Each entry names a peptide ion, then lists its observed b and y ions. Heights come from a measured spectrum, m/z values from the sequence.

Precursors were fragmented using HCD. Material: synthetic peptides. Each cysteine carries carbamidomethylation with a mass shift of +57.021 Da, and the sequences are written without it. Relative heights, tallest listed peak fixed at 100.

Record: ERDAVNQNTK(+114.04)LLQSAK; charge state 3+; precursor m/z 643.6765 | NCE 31
147.113=25 = y1
218.150=15 = y2
236.611=1 = b4++
286.151=6 = b2
305.182=48 = y3
343.167=13 = b6++
401.178=6 = b3
407.196=11 = b7++
433.241=35 = y4
451.277=13 = y7++
464.218=9 = b8++
472.215=20 = b4
501.801=29 = y8++
514.741=12 = b9++
546.325=64 = y5
558.822=8 = y9++
571.283=78 = b5
622.852=4 = y10++
635.810=8 = b10++
659.409=100 = y6
679.873=5 = y11++
685.326=71 = b6
692.352=8 = b11++
748.894=5 = b12++
812.924=2 = b13++
813.385=45 = b7
891.958=1 = b15++
901.547=41 = y7
927.428=31 = b8
1002.594=33 = y8
1028.476=19 = b9
1116.637=18 = y9
1383.698=1 = b11

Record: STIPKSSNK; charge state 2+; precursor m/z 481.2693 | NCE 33
147.113=11 = y1
189.087=23 = b2
261.156=9 = y2
330.687=19 = y6++
348.188=3 = y3
387.229=7 = y7++
435.220=15 = y4
563.315=9 = y5
660.367=100 = y6
773.452=9 = y7

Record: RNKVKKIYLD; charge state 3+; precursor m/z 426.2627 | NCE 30
134.045=35 = y1
247.129=18 = y2
249.661=16 = b4++
271.151=4 = b2
313.708=7 = b5++
377.756=12 = b6++
390.237=3 = y6++
399.246=30 = b3
434.298=38 = b7++
439.771=2 = y7++
498.315=10 = b4
515.830=100 = b8++
572.372=35 = b9++
626.410=7 = b5
651.371=5 = y5
754.505=5 = b6
779.466=7 = y6
867.589=3 = b7

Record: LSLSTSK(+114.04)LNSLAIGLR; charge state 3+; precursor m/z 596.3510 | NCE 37
175.119=23 = y1
201.123=43 = b2
288.203=3 = y2
345.224=43 = y3
401.239=3 = b4
458.309=42 = y4
529.346=100 = y5
599.867=5 = y10++
642.430=31 = y6
729.462=52 = y7
737.423=4 = y13++
831.457=5 = b7
843.505=83 = y8
956.589=57 = y9
1198.727=10 = y10
1285.759=9 = y11

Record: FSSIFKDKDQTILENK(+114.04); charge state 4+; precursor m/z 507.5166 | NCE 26
188.103=11 = y2++
235.108=51 = b2
261.156=93 = y1
309.166=17 = y4++
322.140=13 = b3
375.199=100 = y2
433.219=25 = b11+++
435.224=18 = b4
470.914=13 = b12+++
504.241=23 = y3
508.608=6 = b13+++
534.772=4 = b9++
551.622=11 = b14+++
582.292=11 = b5
589.637=28 = b15+++
598.320=16 = y14+++
598.801=9 = b10++
617.325=65 = y4
627.330=44 = y15+++
649.325=94 = b11++
705.867=100 = b12++
710.387=10 = b6
730.409=8 = y5
762.409=45 = b13++
825.414=5 = b7
826.930=26 = b14++
883.952=7 = b15++
959.516=5 = y7

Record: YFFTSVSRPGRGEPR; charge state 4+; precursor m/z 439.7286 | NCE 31
175.119=5 = y1
272.172=33 = y2
311.139=5 = b2
384.709=2 = y7++
399.886=4 = y11+++
433.569=19 = y12+++
458.236=1 = y4
482.592=100 = y13+++
506.276=2 = y9++
531.615=43 = y14+++
599.326=6 = y11++
649.850=9 = y12++
723.384=2 = y13++

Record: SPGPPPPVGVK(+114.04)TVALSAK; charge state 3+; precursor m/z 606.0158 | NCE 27
147.113=6 = y1
185.092=16 = b2
218.150=3 = y2
242.114=12 = b3
305.182=8 = y3
339.166=4 = b4
418.266=5 = y4
436.219=5 = b5
466.282=33 = y8++
489.303=13 = y5
515.816=13 = y9++
533.272=7 = b6
544.327=21 = y10++
564.314=6 = b11++
588.372=15 = y6
593.861=1 = y11++
630.325=1 = b7
642.388=7 = y12++
664.372=2 = b13++
689.419=52 = y7
690.914=37 = y13++
699.891=1 = b14++
729.393=11 = b8
739.440=100 = y14++
786.414=19 = b9
787.967=38 = y15++
816.478=43 = y16++
885.483=19 = b10
931.557=21 = y8
1030.625=1 = y9
1087.647=12 = y10
1127.621=1 = b11
1186.715=1 = y11
1283.768=4 = y12
1380.821=6 = y13
1477.874=2 = y14

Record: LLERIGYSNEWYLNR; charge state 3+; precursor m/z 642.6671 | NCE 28
175.119=6 = y1
227.175=13 = b2
283.158=4 = y4++
289.162=15 = y2
376.198=6 = y5++
402.246=45 = y3
512.319=6 = b4
523.785=4 = b9++
565.309=100 = y4
588.306=15 = b10++
625.403=6 = b5
681.346=4 = b11++
682.425=9 = b6
751.389=56 = y5
762.878=2 = b12++
785.892=3 = y12++
819.420=2 = b13++
845.488=15 = b7
850.413=36 = y13++
880.431=12 = y6
906.955=13 = y14++
932.520=10 = b8
994.474=5 = y7
1046.563=11 = b9
1081.506=3 = y8
1175.605=25 = b10
1361.685=3 = b11

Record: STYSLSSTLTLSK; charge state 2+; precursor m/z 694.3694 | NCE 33
147.113=32 = y1
189.087=38 = b2
234.145=27 = y2
347.229=19 = y3
352.150=11 = b3
439.182=12 = b4
448.277=31 = y4
561.361=9 = y5
662.408=15 = y6
749.440=38 = y7
836.472=100 = y8
949.556=45 = y9
1036.589=65 = y10
1199.652=28 = y11

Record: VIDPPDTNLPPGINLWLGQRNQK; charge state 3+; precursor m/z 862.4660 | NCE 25
213.160=20 = b2
328.187=33 = b3
425.239=7 = b4
730.395=13 = y6
810.952=100 = y14++
867.494=20 = y15++
924.516=20 = y16++
965.494=13 = b9
975.039=20 = y17++
1032.553=13 = y18++
1081.079=73 = y19++
1129.606=80 = y20++
1187.119=47 = y21++